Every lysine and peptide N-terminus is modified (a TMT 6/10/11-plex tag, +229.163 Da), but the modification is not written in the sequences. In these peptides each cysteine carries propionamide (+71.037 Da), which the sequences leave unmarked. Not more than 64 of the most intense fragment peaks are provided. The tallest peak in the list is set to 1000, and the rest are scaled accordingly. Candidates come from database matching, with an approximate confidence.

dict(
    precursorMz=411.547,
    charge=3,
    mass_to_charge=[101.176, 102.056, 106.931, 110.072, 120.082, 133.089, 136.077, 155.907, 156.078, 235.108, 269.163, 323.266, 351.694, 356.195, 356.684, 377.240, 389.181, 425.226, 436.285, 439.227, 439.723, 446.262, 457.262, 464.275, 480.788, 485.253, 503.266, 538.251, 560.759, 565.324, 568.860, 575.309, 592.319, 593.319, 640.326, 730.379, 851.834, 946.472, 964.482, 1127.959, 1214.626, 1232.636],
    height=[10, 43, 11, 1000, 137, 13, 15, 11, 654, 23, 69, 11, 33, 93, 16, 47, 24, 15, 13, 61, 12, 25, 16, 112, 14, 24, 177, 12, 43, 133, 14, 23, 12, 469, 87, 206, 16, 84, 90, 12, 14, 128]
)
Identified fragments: 156.078 y1, 269.163 y2, 356.195 y3, 503.266 y4, 640.326 y5, 377.240 b1, 464.275 b2, 593.319 b3, 730.379 b4, 439.227 b5++, 964.482 b6, 485.253 y4-H2O, 446.262 b2-H2O, 575.309 b3-H2O, 356.684 b4-H2O++, 946.472 b6-H2O, 565.324 a3, 1232.636 prec, 235.108 int FS, 102.056 immonium E, 110.072 immonium H, 120.082 immonium F
Leading candidate: FSEHFSIH (99%)
Theoretical neutral mass: 1231.6189 Da; Intensity explained: 92%; From protein: Myelin-associated oligodendrocyte basic protein (Mobp, Q9D2P8); Location: 18-25; Species: Mus musculus; Cleavage: one end was not made by the enzyme; Order not fixed by the main ion series: none

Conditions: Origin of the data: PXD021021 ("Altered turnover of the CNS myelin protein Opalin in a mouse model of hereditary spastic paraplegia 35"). The specimen is from Mus musculus. Sample conditions: material: brain myelin; mixed conditions: wild type and FA2H knockout at 6, 13 and 17 months. Enzyme: trypsin. Which instrument? LTQ Orbitrap Velos. Where isotope peaks gave a fragment's charge, it was converted to its singly charged m/z.